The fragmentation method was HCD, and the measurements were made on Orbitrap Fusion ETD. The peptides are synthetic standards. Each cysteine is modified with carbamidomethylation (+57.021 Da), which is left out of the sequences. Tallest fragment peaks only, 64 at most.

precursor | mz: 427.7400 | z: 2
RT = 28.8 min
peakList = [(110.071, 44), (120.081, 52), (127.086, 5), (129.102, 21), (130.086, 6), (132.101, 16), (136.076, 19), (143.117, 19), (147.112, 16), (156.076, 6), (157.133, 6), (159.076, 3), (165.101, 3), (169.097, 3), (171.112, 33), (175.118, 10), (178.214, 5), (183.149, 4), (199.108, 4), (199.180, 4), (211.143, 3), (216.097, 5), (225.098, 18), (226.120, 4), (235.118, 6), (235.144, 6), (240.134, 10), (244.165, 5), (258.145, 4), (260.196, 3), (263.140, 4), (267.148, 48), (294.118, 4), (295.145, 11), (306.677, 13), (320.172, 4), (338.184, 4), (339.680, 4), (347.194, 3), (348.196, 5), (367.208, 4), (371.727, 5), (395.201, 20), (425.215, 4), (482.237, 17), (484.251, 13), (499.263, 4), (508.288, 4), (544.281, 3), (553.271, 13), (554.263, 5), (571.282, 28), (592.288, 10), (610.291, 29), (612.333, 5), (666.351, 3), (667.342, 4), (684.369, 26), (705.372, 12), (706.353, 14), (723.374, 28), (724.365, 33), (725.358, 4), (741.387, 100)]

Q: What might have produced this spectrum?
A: LGLSHSQL
Probability correct: 0.98

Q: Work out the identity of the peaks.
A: 741.39 [y7], 110.07 [H immonium], 171.11 [b2], 724.37 [y7-17], 571.28 [y5], 723.37 [b7], 684.37 [y6], 395.20 [internal-GLSH], 143.12 [a2], 225.10 [internal-SH], 132.10 [y1], 706.35 [b7-17], 484.25 [y4], 553.27 [y5-18], 705.37 [b7-18], 240.13 [internal-GLS-18], 216.10 [internal-SQ], 554.26 [y5-17], 258.15 [internal-GLS], 338.18 [internal-LSH], 425.22 [internal-LSHS], 667.34 [y6-17], 320.17 [internal-LSH-18], 725.36 [y7-17 M+1], 508.29 [b5], 666.35 [y6-18], 347.19 [y3]

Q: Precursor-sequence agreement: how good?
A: Calc. m/z 427.7402, error -0.4 ppm.

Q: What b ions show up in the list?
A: b2, b5 and b7.